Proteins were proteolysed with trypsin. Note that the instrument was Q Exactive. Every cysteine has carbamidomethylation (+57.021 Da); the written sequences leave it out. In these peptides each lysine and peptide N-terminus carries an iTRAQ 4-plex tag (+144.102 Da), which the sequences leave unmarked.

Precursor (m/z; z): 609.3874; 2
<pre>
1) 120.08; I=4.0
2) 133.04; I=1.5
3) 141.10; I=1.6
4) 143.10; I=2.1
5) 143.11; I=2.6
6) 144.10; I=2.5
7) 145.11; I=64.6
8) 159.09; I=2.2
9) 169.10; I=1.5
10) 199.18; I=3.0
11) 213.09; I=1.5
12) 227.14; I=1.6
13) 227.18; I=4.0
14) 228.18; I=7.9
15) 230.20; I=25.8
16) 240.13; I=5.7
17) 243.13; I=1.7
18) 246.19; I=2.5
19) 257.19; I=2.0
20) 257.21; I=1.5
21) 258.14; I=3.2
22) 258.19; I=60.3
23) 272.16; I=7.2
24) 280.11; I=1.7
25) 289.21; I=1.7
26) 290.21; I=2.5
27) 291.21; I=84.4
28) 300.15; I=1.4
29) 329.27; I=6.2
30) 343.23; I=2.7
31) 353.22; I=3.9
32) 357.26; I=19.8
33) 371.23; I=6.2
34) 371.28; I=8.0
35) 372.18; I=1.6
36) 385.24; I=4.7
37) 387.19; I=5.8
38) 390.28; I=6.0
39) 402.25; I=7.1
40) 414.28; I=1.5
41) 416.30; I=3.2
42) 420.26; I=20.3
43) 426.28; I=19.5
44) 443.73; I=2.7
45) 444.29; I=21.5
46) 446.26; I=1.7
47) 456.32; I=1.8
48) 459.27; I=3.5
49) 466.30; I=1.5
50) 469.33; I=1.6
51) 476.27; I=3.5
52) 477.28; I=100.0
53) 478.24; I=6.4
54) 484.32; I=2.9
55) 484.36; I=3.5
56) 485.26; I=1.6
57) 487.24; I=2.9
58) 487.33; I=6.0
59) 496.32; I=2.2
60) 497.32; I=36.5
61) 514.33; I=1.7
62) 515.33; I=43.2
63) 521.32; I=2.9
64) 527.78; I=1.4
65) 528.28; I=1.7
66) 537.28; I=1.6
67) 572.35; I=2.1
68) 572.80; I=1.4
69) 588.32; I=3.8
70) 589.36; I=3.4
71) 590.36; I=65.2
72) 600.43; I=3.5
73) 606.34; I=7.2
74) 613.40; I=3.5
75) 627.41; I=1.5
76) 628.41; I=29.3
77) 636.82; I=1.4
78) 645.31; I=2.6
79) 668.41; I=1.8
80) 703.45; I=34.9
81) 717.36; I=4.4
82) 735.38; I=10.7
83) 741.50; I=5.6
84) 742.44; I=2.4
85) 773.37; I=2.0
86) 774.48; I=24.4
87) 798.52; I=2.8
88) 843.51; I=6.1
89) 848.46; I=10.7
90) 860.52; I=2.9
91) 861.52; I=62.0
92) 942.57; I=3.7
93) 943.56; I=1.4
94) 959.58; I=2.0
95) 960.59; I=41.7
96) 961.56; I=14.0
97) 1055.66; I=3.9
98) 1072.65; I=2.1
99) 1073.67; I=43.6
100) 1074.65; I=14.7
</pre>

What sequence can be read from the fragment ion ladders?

Neutral precursor mass: 1216.760 Da, from m/z 609.3874 at charge 2+.

The y ladder begins at 19.018 (water plus a proton) and is read from the C-terminus:
y1 291.21: +272.19 = K(+144.10)
y2 420.26: +129.05 = E
y3 477.28: +57.02 = G
y4 590.36: +113.08 = L/I
y5 703.45: +113.09 = L/I
y6 774.48: +71.03 = A
y7 861.52: +87.04 = S
y8 960.59: +99.07 = V
Remaining mass between the last y ion and MH+: 257.18 = L/I with the terminal +144.10

Start at 1.007 (a proton) and follow the b series from the N-terminus:
b1 258.19: +257.18 = L/I with the terminal +144.10
b2 357.26: +99.07 = V
b3 444.29: +87.03 = S
b4 515.33: +71.04 = A
b5 628.41: +113.08 = L/I
b6 741.50: +113.09 = L/I
b7 798.52: +57.02 = G
Spacing between the final b ion and MH+ minus water: 401.24 = a gap (could be E + K(+144.10), in either order)

The matched peptide is LVSALLGEK, calculated mass 1216.763 Da. Telling L from I takes more than these masses.

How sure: 99%
Annotation:
291.21 y1 +K
420.26 y2 +E
477.28 y3 +G
590.36 y4 +L
703.45 y5 +L
774.48 y6 +A
861.52 y7 +S
960.59 y8 +V
258.19 b1 +L
357.26 b2 +V
444.29 b3 +S
515.33 b4 +A
628.41 b5 +L
741.50 b6 +L
798.52 b7 +G
402.25 y2-18
459.27 y3-18
572.35 y4-18
843.51 y7-18
942.57 y8-18
943.56 y8-17
426.28 b3-18
497.32 b4-18
230.20 a1
329.27 a2
416.30 a3
487.33 a4
199.18 internal LL-28
227.18 internal LL
240.13 internal VSA-18
258.14 internal VSA
272.16 internal SAL
300.15 internal LGE
371.23 internal VSAL
385.24 internal SALL
145.11 intact tag